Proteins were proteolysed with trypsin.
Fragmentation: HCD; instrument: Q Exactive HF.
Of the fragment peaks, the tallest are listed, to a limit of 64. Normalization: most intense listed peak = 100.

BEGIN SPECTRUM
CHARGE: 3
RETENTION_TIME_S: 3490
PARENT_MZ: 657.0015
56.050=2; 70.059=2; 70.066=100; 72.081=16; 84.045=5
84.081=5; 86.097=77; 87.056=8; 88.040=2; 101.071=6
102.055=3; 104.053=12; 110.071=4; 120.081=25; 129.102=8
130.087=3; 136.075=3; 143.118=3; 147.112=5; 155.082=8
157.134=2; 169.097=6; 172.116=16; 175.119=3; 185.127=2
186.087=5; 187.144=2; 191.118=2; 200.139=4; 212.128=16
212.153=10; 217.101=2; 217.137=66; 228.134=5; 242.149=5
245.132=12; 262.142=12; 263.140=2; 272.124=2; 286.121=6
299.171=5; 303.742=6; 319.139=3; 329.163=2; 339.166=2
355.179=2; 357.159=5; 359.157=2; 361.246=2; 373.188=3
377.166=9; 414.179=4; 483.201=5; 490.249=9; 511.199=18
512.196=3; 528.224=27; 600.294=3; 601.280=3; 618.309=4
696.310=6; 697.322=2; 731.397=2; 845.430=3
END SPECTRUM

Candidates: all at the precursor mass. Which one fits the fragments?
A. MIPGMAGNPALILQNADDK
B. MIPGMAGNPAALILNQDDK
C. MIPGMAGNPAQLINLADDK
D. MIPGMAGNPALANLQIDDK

Best fit: D
Compare the matched b and y ions: 5 for A, 6 for B, 5 for C and 9 for D.

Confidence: 0.99
Fragment matches: 147.112 -> y1; 262.142 -> y2; 377.166 -> y3; 490.249 -> y4; 618.309 -> y5; 731.397 -> y6; 845.430 -> y7; 245.132 -> b2; 601.280 -> b6; 129.102 -> y1-H2O; 130.087 -> y1-NH3; 359.157 -> y3-H2O; 600.294 -> y5-H2O; 217.137 -> a2; 155.082 -> int. PG; 157.134 -> int. AL-CO; 169.097 -> int. PA; 185.127 -> int. AL; 186.087 -> int. AN; 200.139 -> int. NL-CO; 228.134 -> int. NL; 242.149 -> int. LQ; 286.121 -> int. PGM; 299.171 -> int. LAN; 357.159 -> int. PGMA; 414.179 -> int. PGMAG; 528.224 -> int. PGMAGN; 70.066 -> Imm-P; 84.045 -> Imm-Q-NH3; 84.081 -> Imm-K-NH3; 86.097 -> Imm-L/I; 87.056 -> Imm-N; 88.040 -> Imm-D; 101.071 -> Imm-Q; 104.053 -> Imm-M